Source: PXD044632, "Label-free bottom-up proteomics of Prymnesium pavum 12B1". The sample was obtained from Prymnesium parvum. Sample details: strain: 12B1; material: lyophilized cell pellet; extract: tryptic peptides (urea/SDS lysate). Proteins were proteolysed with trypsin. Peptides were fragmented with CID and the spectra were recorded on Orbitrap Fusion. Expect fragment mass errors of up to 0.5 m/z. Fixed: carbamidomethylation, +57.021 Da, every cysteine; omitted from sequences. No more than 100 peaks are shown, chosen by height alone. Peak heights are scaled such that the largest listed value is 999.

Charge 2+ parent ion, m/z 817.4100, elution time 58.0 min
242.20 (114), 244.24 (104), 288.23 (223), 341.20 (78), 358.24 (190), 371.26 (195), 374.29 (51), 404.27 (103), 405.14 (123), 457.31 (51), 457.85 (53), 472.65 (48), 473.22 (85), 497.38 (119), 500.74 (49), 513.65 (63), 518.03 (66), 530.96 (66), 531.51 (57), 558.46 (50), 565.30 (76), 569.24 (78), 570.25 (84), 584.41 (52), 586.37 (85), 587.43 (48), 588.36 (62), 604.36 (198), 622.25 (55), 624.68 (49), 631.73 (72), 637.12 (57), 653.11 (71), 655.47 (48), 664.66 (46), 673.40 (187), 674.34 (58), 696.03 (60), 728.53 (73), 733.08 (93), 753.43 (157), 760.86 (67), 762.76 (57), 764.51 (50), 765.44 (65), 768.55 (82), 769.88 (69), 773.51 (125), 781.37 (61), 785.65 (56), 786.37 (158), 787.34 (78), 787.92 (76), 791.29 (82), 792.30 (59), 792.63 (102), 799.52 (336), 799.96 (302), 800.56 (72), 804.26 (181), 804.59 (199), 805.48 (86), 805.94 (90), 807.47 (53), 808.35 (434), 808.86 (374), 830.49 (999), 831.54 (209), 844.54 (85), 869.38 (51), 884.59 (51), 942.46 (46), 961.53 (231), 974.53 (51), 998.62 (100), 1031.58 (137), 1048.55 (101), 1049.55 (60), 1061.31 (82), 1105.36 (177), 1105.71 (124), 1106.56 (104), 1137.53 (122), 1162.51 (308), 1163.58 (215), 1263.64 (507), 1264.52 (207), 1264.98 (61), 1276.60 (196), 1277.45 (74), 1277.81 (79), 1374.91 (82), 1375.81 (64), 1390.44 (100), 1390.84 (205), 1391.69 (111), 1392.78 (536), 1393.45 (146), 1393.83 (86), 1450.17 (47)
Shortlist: {"LKETGGSMPEFVNPK": 0.99}
Modified residues: none
Molecular formula: C72H116N18O23S
Monoisotopic mass: 1632.8181 Da
Measured neutral mass: 1632.805 Da
Peak identities: 242.20 = b2, 244.24 = y2, 341.20 = y3-NH3, 358.24 = y3, 371.26 = b3, 457.31 = y4, 558.46 = a6, 569.24 = b6-NH3, 586.37 = b6, 604.36 = y5, 655.47 = b7-H2O, 673.40 = b7, 674.34 = b7 13C, 760.86 = y14++, 786.37 = b8-H2O, 808.35 = p-H2O++, 830.49 = y7, 831.54 = y7 13C, 884.59 = b9-NH3, 961.53 = y8, 1048.55 = y9, 1049.55 = y9 13C, 1105.71 = y10, 1106.56 = y10 13C, 1162.51 = y11, 1163.58 = y11 13C, 1263.64 = y12, 1264.52 = y12 13C, 1276.60 = b12, 1277.45 = b12 13C, 1390.84 = b13, 1391.69 = b13 13C, 1392.78 = y13